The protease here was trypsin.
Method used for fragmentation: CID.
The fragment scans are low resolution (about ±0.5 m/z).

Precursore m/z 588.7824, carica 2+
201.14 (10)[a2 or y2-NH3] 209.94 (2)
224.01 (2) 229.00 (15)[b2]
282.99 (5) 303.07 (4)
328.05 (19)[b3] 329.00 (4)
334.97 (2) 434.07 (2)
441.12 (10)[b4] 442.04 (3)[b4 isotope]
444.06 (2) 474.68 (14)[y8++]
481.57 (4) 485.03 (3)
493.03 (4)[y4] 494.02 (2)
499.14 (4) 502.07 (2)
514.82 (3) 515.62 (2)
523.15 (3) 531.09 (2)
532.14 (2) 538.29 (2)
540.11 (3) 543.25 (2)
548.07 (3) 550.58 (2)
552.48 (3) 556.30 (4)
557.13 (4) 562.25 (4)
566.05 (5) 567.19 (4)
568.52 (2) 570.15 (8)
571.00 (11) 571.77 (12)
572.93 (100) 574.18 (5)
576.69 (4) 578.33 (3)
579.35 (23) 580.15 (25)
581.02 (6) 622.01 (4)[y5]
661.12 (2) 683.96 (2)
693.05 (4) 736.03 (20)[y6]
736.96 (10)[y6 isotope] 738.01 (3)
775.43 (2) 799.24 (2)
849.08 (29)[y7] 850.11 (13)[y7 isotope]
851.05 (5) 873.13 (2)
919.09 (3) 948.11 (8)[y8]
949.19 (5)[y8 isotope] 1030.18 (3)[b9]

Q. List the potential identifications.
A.
1. DLVINEC[Carbamidomethyl]DAK	near certain, 99%